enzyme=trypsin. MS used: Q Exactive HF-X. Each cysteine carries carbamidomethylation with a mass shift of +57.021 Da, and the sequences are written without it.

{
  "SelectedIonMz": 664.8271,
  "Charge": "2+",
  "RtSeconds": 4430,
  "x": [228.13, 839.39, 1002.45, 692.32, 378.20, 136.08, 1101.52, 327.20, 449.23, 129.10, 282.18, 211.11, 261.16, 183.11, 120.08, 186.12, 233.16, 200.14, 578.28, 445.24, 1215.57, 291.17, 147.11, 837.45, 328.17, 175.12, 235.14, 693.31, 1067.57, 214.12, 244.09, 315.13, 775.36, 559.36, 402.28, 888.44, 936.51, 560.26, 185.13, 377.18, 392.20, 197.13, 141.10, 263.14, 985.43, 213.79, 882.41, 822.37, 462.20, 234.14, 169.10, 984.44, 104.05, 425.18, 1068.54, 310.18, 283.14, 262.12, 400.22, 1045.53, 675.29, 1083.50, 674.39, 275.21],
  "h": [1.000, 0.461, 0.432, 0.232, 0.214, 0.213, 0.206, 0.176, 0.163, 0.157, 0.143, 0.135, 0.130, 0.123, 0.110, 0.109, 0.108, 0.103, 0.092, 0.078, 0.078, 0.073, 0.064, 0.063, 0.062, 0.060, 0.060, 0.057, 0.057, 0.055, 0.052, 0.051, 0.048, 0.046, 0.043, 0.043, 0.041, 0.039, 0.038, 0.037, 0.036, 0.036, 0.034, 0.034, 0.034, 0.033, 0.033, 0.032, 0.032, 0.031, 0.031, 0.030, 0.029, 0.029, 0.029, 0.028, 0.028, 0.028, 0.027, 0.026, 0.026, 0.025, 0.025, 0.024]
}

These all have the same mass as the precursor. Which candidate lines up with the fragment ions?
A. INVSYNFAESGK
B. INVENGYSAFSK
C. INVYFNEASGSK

Best fit: C

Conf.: 0.99
Ion assignments:
120.08: imm(F)
129.10: y(1)-H2O
136.08: imm(Y)
147.11: y(1)
186.12: internal NV-CO
200.14: a(2)
211.11: b(2)-NH3
214.12: internal NV
228.13: b(2)
234.14: y(2)
235.14: internal VY-CO
244.09: internal NE
262.12: internal FN
263.14: internal VY
291.17: y(3)
310.18: b(3)-NH3
315.13: internal NEA
327.20: b(3)
377.18: internal NVY
378.20: y(4)
425.18: internal YFN
449.23: y(5)
462.20: internal FNEA
560.26: y(6)-H2O
578.28: y(6)
692.32: y(7)
822.37: y(8)-NH3
839.39: y(8)
984.44: y(9)-H2O
985.43: y(9)-NH3
1002.45: y(9)
1083.50: y(10)-H2O
1101.52: y(10)
1215.57: y(11)